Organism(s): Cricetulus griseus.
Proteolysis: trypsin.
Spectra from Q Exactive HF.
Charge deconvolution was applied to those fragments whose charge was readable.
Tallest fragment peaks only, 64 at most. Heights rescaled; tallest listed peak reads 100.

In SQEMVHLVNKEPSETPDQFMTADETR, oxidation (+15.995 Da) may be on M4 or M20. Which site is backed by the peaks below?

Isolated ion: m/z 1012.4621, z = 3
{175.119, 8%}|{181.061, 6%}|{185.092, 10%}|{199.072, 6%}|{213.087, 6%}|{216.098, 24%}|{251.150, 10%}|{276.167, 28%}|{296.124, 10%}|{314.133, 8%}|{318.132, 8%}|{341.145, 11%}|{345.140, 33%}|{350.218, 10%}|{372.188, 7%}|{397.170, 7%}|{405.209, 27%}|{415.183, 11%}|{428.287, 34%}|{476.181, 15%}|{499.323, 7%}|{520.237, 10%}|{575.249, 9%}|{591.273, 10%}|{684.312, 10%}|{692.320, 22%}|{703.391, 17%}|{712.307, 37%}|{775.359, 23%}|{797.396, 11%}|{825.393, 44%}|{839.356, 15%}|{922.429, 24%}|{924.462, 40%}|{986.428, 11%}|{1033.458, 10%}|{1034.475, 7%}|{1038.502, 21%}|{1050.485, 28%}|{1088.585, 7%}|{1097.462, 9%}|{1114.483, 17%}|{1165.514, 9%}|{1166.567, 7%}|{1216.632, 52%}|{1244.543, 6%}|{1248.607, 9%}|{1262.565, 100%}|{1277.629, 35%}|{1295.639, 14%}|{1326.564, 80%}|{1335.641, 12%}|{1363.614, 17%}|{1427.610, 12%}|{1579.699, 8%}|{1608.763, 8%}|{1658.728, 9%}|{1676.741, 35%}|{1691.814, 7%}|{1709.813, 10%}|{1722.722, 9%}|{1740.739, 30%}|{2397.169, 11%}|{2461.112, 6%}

On the basis of b7 at 825.393, b8 at 924.462 and y11 at 1326.564, the site that fits is M20, not M4. The site is M20, that is, SQEMVHLVNKEPSETPDQFM(ox)TADETR.

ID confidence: very high
Assigned peaks: y11-CH4SO 1262.565; y11 1326.564; b7 825.393; b8 924.462; b6 712.307; y15-CH4SO 1676.741; b11-H2O 1277.629; b3 345.140; y15 1740.739; y2 276.167; y9-CH4SO 1050.485; y3 405.209; b2 216.098; y8-CH4SO 922.429; y7-CH4SO 775.359; y6 692.320; b9 1038.502; y9 1114.483; y12-CH4SO 1363.614; y7 839.356; b4 476.181; b11 1295.639; y12 1427.610; PSET internal 415.183; PDQ internal 341.145; y8 986.428; a7 797.396; y4 520.237; y5 591.273; PS internal 185.092; b15 1709.813; a6 684.312; HL internal 251.150; EPS-H2O internal 296.124; VHL internal 350.218; b5 575.249; y15-H2O 1722.722; y9-NH3 1097.462; y10-CH4SO 1165.514; y1 175.119; EPS internal 314.133; SET internal 318.132; b14 1608.763; b15-H2O 1691.814; NKE internal 372.188; b2-NH3 199.072; PD internal 213.087; y21 2461.112